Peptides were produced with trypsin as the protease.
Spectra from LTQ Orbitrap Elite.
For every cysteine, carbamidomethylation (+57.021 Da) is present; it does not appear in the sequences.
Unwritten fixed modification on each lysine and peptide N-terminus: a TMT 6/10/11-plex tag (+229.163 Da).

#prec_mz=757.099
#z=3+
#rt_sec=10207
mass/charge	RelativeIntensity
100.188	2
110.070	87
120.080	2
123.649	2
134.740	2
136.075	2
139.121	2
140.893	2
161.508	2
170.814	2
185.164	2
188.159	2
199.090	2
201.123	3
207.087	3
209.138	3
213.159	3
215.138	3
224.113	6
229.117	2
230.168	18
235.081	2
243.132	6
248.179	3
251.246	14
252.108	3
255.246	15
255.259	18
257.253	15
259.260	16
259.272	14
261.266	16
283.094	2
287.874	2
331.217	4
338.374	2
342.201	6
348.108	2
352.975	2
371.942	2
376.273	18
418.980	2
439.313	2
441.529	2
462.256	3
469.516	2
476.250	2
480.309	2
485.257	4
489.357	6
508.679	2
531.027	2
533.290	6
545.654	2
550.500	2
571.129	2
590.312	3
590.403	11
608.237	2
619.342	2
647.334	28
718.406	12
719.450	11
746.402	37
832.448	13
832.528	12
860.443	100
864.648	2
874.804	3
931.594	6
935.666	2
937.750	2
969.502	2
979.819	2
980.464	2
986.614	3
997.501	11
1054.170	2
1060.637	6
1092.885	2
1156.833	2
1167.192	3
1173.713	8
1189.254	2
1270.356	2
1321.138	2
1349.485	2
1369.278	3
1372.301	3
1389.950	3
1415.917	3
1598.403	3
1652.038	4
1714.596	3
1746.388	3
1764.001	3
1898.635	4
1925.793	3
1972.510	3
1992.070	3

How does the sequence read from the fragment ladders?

The precursor appears at m/z 757.099 with charge 3+; its neutral mass is 2268.275 Da.

y-ion series, C-terminus onward, starting at 19.018 (water plus a proton):
y1 376.273: +357.255 = K(+229.16)
y2 489.357: +113.084 = L/I
y3 590.403: +101.046 = T
y4 719.450: +129.047 = E
y5 832.528: +113.078 = L/I
y6 931.594: +99.066 = V
y7 1060.637: +129.043 = E
y8 1173.713: +113.076 = L/I
Delta (MH+ - last y): 1095.57 = a gap, left open

b series, read from the N-terminus, beginning at a proton (1.007):
b1 331.217: +330.210 = T with the terminal +229.16
b2 462.256: +131.039 = M
b3 533.290: +71.034 = A
b4 590.312: +57.022 = G
b5 647.334: +57.022 = G
b6 746.402: +99.068 = V
b7 860.443: +114.041 = N
b8 997.501: +137.058 = H

Between the cleavages of b 997.501 and y 1173.713, by the precursor mass: 99.08 = V

Match: TMAGGVNHVIEVLETIK, calculated mass 2268.292 Da. The ladders do not distinguish L from I.

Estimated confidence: 99%
Ions assigned: 110.070 -> imm. H, 185.164 -> int(VI-CO), 201.123 -> int(EV-CO), 213.159 -> int(VI), 215.138 -> int(TI), 224.113 -> int(NH-CO), 229.117 -> int(EV), 230.168 -> intact tag, 243.132 -> int(IE), 252.108 -> int(NH), 331.217 -> b1, 342.201 -> int(VIE), 376.273 -> y1, 462.256 -> b2, 489.357 -> y2, 533.290 -> b3, 590.312 -> b4, 590.403 -> y3, 619.342 -> a5, 647.334 -> b5, 718.406 -> a6, 719.450 -> y4, 746.402 -> b6, 832.448 -> a7, 832.528 -> y5, 860.443 -> b7, 931.594 -> y6, 969.502 -> a8, 997.501 -> b8, 1060.637 -> y7, 1173.713 -> y8